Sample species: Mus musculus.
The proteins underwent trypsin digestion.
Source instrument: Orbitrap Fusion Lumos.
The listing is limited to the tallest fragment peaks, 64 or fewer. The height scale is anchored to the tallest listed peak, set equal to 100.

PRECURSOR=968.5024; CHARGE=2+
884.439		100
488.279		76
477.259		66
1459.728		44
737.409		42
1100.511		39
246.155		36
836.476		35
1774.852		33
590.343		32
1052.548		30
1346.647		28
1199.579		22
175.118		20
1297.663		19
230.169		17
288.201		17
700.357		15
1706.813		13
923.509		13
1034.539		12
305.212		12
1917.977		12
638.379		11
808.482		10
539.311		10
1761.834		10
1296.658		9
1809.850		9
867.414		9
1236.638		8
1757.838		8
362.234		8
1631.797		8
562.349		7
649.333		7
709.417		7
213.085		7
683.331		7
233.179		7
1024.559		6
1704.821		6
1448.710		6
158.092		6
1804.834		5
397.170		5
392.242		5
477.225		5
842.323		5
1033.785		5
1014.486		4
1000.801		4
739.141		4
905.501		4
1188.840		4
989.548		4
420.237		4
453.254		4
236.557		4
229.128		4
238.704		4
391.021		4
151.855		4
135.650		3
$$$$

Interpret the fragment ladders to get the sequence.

The precursor's neutral mass is 1934.990 Da, given m/z 968.5024 and charge 2+.

With water plus a proton (19.018) as the starting point, the y ladder from the C-terminus reads:
y1 175.118: +156.100 = R
y2 246.155: +71.037 = A
y4 488.279: +242.124 = a mass that would fit E + L/I
y6 700.357: +212.078 = a mass that would fit D + P
y8 884.439: +184.082 = a mass that would fit P + S
y10 1100.511: +216.072 = a mass that would fit D + T, or E + S
y11 1199.579: +99.068 = V
y12 1346.647: +147.068 = F
y13 1459.728: +113.081 = L/I
Last y ion to MH+: 476.27 = a mass that would fit D + G, after taking off the terminal +304.21

The b ladder begins at 1.007 (a proton) and is read from the N-terminus:
b1 362.234: +361.227 = G with the terminal +304.21
b2 477.259: +115.025 = D
b3 590.343: +113.084 = L/I
b4 737.409: +147.066 = F
b5 836.476: +99.067 = V
b6 923.509: +87.033 = S
b7 1052.548: +129.039 = E
b9 1236.638: +184.090 = a mass that would fit P + S
b11 1448.710: +212.072 = a mass that would fit D + P

These singly charged ions give only part of the sequence: [TMTpro]-GDLFVSE<gap 184.090><gap 212.072><gap 242.124>AR. Leu and Ile weigh the same, so both are written L.

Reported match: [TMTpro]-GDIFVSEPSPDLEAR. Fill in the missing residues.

The gap of 184.090 is PS, calculated 184.085.
The gap of 212.072 is PD, calculated 212.080.
The gap of 242.124 is LE, calculated 242.127.
Whole peptide: calculated 1934.991 Da, measured 1934.990.

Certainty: 99%
Matched peaks: 158.092 (y1-NH3) | 175.118 (y1) | 213.085 (int(PD)) | 229.128 (y2-NH3) | 246.155 (y2) | 305.212 (intact tag) | 362.234 (b1) | 397.170 (int(PSPD)) | 477.259 (b2) | 488.279 (y4) | 562.349 (a3) | 590.343 (b3) | 683.331 (y6-NH3) | 700.357 (y6) | 709.417 (a4) | 737.409 (b4) | 808.482 (a5) | 836.476 (b5) | 867.414 (y8-NH3) | 884.439 (y8) | 905.501 (b6-H2O) | 923.509 (b6) | 1024.559 (a7) | 1034.539 (b7-H2O) | 1052.548 (b7) | 1100.511 (y10) | 1199.579 (y11) | 1236.638 (b9) | 1346.647 (y12) | 1448.710 (b11) | 1459.728 (y13)